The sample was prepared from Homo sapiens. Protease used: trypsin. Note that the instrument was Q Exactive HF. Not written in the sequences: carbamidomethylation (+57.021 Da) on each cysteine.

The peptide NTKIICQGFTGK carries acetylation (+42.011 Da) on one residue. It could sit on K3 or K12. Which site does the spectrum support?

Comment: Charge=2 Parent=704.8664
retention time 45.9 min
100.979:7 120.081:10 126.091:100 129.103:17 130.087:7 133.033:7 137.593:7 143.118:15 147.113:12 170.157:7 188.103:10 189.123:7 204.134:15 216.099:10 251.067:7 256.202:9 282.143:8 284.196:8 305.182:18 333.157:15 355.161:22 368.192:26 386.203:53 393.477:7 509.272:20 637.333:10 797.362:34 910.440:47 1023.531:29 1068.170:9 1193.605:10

On the basis of b3 at 386.203, y7 at 797.362 and y8 at 910.440, the site that fits is K3, not K12. The site turns out to be K3: NTK[Acetyl]IICQGFTGK.

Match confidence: 0.98
Labelled peaks: 147.113 y1, 204.134 y2, 305.182 y3, 509.272 y5, 637.333 y6, 797.362 y7, 910.440 y8, 1023.531 y9, 216.099 b2, 386.203 b3, 129.103 y1-H2O, 130.087 y1-NH3, 368.192 b3-H2O, 188.103 a2, 256.202 int. K[Acetyl]I-CO, 284.196 int. K[Acetyl]I, 333.157 int. QGF, 120.081 imm. F, 126.091 imm. K(ac)-NH3, 143.118 imm. K(ac)